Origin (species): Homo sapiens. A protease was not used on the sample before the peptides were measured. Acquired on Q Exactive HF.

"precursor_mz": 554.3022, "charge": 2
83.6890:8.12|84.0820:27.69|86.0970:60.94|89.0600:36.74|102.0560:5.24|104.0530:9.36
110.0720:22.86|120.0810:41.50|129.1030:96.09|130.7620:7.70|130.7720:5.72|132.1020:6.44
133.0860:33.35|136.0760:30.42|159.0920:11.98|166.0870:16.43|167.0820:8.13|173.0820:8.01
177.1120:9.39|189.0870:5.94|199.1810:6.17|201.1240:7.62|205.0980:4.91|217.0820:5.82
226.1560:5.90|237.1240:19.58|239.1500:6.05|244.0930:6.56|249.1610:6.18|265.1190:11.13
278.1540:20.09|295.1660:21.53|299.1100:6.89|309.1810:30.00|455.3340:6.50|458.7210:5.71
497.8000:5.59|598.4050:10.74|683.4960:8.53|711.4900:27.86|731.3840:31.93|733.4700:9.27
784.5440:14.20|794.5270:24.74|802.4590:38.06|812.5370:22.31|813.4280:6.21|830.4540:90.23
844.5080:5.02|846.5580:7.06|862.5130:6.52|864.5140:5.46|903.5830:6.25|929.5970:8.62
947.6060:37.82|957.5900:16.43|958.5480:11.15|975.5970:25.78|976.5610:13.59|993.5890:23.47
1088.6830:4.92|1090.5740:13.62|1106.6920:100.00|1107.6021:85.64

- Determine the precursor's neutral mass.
  The value is 1106.590 Da, the product of (m/z − 1.00728) and 2.

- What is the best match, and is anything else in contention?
  1. NELRAFVKM (prob. 0.98)

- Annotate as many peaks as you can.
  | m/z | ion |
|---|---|
| 278.1540 | y2 |
| 864.5140 | y7 |
| 244.0930 | b2 |
| 731.3840 | b6 |
| 830.4540 | b7 |
| 958.5480 | b8 |
| 813.4280 | b7-NH3 |
| 802.4590 | a7 |
| 1107.6021 | parent |
| 84.0820 | Imm-K-NH3 |
| 86.0970 | Imm-L/I |
| 102.0560 | Imm-E |
| 104.0530 | Imm-M |
| 120.0810 | Imm-F |

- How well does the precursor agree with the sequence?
  Theoretical m/z = 554.3026, thus error = -0.7 ppm.

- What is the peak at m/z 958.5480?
  The peak at m/z 958.5480 is assigned to b8, which represents the first 8 residues (NELRAFVK), charge 1+.

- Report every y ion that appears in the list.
  y2 and y7.

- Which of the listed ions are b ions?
  b2, b6, b7 and b8.